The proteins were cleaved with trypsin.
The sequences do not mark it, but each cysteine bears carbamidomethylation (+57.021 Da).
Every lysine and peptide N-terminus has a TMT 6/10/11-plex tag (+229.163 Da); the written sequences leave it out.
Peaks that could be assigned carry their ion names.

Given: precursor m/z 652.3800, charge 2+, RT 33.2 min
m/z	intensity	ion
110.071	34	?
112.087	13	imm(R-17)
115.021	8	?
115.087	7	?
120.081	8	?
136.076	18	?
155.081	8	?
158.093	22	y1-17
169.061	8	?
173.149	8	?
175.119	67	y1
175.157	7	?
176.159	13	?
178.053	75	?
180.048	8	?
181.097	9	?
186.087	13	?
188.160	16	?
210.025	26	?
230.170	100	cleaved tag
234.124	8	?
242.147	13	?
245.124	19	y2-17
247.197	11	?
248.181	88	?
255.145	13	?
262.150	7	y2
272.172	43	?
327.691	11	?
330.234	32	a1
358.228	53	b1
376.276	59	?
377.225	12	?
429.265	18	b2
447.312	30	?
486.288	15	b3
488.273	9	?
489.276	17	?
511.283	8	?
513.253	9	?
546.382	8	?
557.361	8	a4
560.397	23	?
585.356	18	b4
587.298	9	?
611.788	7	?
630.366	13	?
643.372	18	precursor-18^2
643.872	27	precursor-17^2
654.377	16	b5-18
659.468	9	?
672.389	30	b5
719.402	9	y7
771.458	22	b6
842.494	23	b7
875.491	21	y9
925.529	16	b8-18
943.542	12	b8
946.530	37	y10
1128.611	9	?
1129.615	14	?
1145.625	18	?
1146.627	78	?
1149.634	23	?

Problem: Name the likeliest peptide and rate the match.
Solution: QAGVSVATVSR
Probability: 0.99